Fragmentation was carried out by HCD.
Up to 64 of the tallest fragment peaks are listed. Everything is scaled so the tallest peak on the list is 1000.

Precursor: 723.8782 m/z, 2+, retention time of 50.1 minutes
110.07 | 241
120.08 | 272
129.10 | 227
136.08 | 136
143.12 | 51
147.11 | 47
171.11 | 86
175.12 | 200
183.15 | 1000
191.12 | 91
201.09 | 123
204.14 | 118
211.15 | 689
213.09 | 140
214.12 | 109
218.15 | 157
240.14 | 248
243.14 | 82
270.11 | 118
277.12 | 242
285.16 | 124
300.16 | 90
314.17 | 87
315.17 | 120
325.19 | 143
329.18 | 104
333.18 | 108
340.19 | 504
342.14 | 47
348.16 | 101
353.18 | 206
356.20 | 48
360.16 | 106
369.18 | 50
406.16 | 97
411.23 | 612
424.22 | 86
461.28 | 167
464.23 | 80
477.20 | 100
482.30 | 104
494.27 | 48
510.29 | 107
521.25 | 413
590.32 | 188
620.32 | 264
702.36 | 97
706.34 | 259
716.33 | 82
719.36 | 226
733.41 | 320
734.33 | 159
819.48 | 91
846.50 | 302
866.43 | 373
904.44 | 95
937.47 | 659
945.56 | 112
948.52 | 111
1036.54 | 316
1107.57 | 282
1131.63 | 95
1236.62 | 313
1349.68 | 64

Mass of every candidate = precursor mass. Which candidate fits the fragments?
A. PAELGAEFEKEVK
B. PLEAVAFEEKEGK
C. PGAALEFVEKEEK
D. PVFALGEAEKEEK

Option: B; peptide: PLEAVAFEEKEGK. Matched b and y ions by option: 4 for A, 15 for B, 2 for C and 2 for D.

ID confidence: 99%
Peak annotations:
m/z 120.08: imm. F
m/z 129.10: y1-H2O
m/z 143.12: int. AV-CO
m/z 147.11: y1
m/z 171.11: int. AV
m/z 183.15: a2
m/z 201.09: int. EA
m/z 204.14: y2
m/z 211.15: b2
m/z 243.14: int. LE
m/z 277.12: int. FE
m/z 300.16: int. EAV
m/z 314.17: int. LEA
m/z 315.17: y3-H2O
m/z 333.18: y3
m/z 340.19: b3
m/z 348.16: int. AFE
m/z 406.16: int. FEE
m/z 411.23: b4
m/z 461.28: y4
m/z 477.20: int. AFEE
m/z 482.30: a5
m/z 510.29: b5
m/z 590.32: y5
m/z 719.36: y6
m/z 866.43: y7
m/z 937.47: y8
m/z 1036.54: y9
m/z 1107.57: y10
m/z 1236.62: y11